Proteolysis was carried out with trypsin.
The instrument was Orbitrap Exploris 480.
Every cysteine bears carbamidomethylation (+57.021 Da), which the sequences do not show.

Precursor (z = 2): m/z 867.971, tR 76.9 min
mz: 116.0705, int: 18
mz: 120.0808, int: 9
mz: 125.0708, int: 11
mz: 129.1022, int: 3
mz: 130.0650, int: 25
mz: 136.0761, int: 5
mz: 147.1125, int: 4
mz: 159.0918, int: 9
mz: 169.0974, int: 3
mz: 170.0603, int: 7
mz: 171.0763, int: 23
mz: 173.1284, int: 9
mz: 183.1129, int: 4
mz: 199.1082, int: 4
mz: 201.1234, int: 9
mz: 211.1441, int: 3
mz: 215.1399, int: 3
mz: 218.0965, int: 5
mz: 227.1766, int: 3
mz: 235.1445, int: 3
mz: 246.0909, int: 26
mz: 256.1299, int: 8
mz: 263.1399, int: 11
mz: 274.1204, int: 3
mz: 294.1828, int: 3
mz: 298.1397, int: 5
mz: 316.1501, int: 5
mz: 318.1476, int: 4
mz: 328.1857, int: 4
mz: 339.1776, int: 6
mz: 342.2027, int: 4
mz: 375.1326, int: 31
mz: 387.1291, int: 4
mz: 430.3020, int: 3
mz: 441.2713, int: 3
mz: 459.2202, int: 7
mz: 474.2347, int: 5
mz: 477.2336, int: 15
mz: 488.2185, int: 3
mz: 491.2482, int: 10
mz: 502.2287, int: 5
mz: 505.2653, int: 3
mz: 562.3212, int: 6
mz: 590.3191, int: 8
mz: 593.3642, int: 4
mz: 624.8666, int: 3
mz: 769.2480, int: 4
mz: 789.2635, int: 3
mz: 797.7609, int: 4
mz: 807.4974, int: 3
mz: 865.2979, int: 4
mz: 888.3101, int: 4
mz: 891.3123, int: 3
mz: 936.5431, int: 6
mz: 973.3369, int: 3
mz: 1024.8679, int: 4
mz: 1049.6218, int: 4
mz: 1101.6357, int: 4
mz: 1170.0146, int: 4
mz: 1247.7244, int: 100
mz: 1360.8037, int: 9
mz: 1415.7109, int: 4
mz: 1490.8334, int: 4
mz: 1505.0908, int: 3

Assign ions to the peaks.
y_1 +K at 147.1125, y_4 +GLI at 430.3020, y_5 +Y at 593.3642, y_7 +TL at 807.4974, y_8 +E at 936.5431, y_9 +I at 1049.6218, y_11 +PT at 1247.7244, y_12 +L at 1360.8037, b_2 +NM at 246.0909, b_3 +E at 375.1326, b_4 +L at 488.2185, y_1-H2O at 129.1022, a_2 at 218.0965, imm Y at 136.0761

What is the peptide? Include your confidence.
NMELPTIETLYGLIK
ID confidence: 99%
Also possible: -

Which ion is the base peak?
At m/z 1247.7244 the ion is y_11, which denotes the last 11 residues (PTIETLYGLIK), charge 1+.